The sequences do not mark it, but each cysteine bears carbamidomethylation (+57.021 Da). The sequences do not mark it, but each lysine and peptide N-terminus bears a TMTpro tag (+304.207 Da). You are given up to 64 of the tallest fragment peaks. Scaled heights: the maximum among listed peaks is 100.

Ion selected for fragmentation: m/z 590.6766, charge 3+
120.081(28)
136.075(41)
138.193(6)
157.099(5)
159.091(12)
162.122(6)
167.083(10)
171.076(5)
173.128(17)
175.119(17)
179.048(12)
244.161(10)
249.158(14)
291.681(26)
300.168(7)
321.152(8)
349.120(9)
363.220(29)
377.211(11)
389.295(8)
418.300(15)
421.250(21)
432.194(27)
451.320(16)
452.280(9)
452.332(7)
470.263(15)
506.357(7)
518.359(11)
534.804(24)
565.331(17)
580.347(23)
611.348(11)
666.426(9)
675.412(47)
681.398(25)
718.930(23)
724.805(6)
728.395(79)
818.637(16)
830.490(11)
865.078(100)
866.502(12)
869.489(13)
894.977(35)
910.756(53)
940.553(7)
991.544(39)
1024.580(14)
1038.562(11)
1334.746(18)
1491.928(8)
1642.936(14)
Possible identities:
* LM[+15.9949]YIVTFMK, 99%
Modified residues: oxidation on M2
Intensity explained: 23%
Species: Homo sapiens
Order not fixed by the main ion series: I4-V5, T6-F7
Labelled peaks: 451.320 y1, 291.681 y2(2+), 830.490 y4, 418.300 b1, 565.331 b2, 728.395 b3, 940.553 b5, 120.081 immonium F, 136.075 immonium Y

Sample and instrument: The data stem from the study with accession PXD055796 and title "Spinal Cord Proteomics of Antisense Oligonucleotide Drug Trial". Sample from Homo sapiens. Digestion was done with trypsin. Spectra were acquired by HCD fragmentation; the instrument was Orbitrap Astral.